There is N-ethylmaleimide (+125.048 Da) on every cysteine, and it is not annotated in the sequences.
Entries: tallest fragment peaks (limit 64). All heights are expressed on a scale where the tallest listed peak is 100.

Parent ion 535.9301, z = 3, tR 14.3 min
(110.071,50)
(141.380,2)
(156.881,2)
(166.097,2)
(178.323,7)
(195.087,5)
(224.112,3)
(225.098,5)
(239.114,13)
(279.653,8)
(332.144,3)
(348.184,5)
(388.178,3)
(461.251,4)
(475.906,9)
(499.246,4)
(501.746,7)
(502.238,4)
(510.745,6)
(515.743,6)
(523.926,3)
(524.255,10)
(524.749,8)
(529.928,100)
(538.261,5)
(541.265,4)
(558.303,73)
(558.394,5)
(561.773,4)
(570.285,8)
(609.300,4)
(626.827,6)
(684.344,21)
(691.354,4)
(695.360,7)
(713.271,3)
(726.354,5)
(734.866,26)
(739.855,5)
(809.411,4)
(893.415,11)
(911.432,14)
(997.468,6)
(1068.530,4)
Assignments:
ion	m/z
y4	461.251
y5 +P	558.303
y5++	279.653
y6 +H	695.360
y6++	348.184
y7 +N	809.411
y9 +TS	997.468
y9++	499.246
y10 +A	1068.530
y11++ +A	570.285
y12++ +L	626.827
y13++ +D	684.344
y14++ +T	734.866
b2 +HT	239.114
b5 +DLA	538.261
b6 +A	609.300
b9 +TSN	911.432
b10++ +H	524.749
y5-NH3	541.265
y11-NH3++	561.773
y14-NH3++	726.354
b9-H2O	893.415
b10-H2O++	515.743
parent-H2O+++	529.928
imm(H)	110.071
First choice: HTDLAATSNHPASQR
P(correct): 0.99
Share of listed intensity explained: 82%
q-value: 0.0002

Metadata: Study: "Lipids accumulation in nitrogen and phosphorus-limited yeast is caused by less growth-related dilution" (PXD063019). Organisms in this study: Yarrowia lipolytica and Rhodotorula toruloides. Enzyme: trypsin. Fragmentation type: HCD.